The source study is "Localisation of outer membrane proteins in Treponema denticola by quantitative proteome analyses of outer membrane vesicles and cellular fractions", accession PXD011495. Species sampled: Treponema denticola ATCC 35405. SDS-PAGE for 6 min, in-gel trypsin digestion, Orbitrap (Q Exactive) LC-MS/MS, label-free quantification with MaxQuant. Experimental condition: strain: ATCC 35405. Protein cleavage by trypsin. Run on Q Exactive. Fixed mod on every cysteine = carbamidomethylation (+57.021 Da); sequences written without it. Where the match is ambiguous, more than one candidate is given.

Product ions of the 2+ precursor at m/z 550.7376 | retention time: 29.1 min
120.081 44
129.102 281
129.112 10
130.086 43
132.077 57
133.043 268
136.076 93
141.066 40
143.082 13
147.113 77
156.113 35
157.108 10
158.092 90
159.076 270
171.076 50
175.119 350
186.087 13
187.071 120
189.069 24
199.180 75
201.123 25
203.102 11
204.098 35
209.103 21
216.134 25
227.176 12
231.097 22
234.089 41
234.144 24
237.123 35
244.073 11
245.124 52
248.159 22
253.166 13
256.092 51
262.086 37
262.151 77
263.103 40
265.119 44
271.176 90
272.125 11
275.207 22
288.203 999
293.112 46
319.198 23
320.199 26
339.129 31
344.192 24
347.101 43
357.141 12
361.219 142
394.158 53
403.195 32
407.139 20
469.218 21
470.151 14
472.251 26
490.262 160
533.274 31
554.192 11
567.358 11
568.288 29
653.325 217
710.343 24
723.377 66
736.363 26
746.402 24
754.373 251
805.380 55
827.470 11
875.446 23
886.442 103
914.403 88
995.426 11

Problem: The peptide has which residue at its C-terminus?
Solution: Arginine, symbol R.

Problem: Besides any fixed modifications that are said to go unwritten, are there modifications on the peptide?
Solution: None.

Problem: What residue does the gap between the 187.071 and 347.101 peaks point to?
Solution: The gap equals 160.030 and corresponds to cysteine (C) with carbamidomethylation, which has a residue mass of 160.031.

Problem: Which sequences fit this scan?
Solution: DACTYEVSR 0.99

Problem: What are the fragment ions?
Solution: 175.119 y1, 262.151 y2, 361.219 y3, 490.262 y4, 653.325 y5, 754.373 y6, 914.403 y7, 187.071 b2, 347.101 b3, 157.108 y1-18, 158.092 y1-17, 245.124 y2-17, 344.192 y3-17, 472.251 y4-18, 237.123 y4-17^2, 736.363 y6-18, 159.076 a2, 394.158 internal TYE, 554.192 internal CTYE, 129.112 Imm-R, 133.043 Imm-C(cam), 136.076 Imm-Y

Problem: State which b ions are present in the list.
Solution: b2 and b3.

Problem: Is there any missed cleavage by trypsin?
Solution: No missed sites.

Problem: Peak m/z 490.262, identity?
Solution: At m/z 490.262: y4, corresponding to the last 4 residues (EVSR), charge 1+.

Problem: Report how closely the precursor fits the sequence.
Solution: Since the calculated m/z is 550.7375, the error works out to +0.2 ppm.